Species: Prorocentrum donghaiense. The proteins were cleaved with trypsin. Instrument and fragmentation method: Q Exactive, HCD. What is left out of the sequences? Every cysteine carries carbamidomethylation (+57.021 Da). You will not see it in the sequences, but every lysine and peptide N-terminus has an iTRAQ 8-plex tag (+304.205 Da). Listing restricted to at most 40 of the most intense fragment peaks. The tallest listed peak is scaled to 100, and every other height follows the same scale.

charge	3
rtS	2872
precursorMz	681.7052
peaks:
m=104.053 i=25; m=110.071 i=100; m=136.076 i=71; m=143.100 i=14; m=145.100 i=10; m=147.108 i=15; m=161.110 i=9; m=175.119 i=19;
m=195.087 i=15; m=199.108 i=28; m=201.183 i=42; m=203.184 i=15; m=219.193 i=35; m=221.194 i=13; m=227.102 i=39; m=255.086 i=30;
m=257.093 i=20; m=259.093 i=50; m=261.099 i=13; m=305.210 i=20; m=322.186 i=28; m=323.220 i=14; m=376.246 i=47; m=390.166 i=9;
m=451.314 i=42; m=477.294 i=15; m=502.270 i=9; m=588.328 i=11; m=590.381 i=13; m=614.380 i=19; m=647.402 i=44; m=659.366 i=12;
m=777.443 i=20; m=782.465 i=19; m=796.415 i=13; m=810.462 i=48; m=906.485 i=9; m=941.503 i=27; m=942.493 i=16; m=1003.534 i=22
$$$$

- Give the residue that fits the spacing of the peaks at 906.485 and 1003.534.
  Taking the difference yields 97.049, in agreement with proline (P), residue mass 97.053.

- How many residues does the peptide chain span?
  The peptide is 12 residues long.

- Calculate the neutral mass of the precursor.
  Taking the proton mass 1.00728 off the m/z and then multiplying by 3 gives 2042.094 Da.

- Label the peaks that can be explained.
  136.076 imm Y
810.462 b5+
376.246 b1+
647.402 b4+
451.314 y1+
227.102 int PE
199.108 int PE-CO
941.503 b6+
104.053 imm M
1003.534 y5+
305.210 whole tag
777.443 y3+
614.380 y2+
782.465 a5+
477.294 b2+
590.381 b3+
390.166 int PEY
502.270 y5++
906.485 y4+

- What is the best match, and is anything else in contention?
  ATIGYMVPEYYK (confidence 99%)

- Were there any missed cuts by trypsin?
  Zero.

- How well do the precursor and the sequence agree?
  Against the calculated m/z of 681.7075, the error is -3.4 ppm.